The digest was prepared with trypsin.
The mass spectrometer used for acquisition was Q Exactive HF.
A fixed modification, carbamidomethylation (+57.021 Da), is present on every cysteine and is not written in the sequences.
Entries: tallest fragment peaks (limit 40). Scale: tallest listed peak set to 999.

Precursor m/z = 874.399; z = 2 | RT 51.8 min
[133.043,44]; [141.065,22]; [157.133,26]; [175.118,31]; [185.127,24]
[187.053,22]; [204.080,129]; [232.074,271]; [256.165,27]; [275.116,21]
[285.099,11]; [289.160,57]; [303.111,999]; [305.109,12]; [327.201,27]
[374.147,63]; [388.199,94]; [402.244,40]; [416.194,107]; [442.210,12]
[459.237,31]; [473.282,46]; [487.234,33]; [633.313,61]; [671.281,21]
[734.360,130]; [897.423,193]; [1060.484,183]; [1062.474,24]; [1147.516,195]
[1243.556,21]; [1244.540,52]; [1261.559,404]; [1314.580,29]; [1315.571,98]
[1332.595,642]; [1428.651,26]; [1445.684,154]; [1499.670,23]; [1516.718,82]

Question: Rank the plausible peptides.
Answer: CAAIANSYYTCAINR
Match confidence: 0.99

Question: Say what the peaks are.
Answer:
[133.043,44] a1; [141.065,22] none; [157.133,26] internal-AI-CO; [175.118,31] y1; [185.127,24] internal-AI
[187.053,22] none; [204.080,129] a2; [232.074,271] b2; [256.165,27] internal-AAI; [275.116,21] a3
[285.099,11] b3-H2O; [289.160,57] y2; [303.111,999] b3; [305.109,12] none; [327.201,27] internal-AAIA
[374.147,63] none; [388.199,94] a4; [402.244,40] y3; [416.194,107] b4; [442.210,12] none
[459.237,31] a5; [473.282,46] y4; [487.234,33] b5; [633.313,61] y5; [671.281,21] b7-NH3
[734.360,130] y6; [897.423,193] y7; [1060.484,183] y8; [1062.474,24] none; [1147.516,195] y9
[1243.556,21] y10-H2O; [1244.540,52] y10-NH3; [1261.559,404] y10; [1314.580,29] y11-H2O; [1315.571,98] y11-NH3
[1332.595,642] y11; [1428.651,26] y12-NH3; [1445.684,154] y12; [1499.670,23] none; [1516.718,82] y13

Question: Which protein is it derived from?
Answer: Beta-ureidopropionase (100114526, A0A7M7G229), residues 278 to 292.